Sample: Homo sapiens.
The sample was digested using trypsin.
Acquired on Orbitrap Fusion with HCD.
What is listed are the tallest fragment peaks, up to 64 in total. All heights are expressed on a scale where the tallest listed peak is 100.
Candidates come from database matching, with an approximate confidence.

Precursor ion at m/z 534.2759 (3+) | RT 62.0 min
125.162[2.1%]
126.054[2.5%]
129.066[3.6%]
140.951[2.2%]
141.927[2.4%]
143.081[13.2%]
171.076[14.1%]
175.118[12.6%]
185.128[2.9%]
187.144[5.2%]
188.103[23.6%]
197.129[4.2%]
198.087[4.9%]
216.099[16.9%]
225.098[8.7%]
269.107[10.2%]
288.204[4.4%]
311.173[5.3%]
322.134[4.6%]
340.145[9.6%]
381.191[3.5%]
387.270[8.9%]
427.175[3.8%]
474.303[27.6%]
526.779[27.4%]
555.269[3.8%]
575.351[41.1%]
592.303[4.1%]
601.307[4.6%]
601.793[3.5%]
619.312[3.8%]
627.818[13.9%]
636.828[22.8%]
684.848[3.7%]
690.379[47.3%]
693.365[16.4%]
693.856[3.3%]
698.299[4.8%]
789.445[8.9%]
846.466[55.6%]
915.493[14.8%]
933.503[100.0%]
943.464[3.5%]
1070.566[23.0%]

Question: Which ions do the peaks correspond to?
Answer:
175.118 → y_1
185.128 → internal IA
188.103 → a_2
198.087 → b_2-H2O
216.099 → b_2
225.098 → internal HS
269.107 → internal MH
288.204 → y_2
311.173 → b_3-H2O
340.145 → internal AMH
381.191 → internal HSGV
387.270 → y_3
427.175 → internal AMHS
474.303 → y_4
526.779 → y_10-H2O²⁺
575.351 → y_5
592.303 → y_11-H2O²⁺
601.307 → y_11²⁺
627.818 → y_12-H2O²⁺
636.828 → y_12²⁺
684.848 → y_13-NH3²⁺
690.379 → y_6
693.365 → y_13²⁺
789.445 → y_7
846.466 → y_8
915.493 → y_9-H2O
933.503 → y_9
1070.566 → y_10

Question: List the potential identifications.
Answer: NTIAMHSGVDTSVLR
ID confidence: firm
Runners-up: none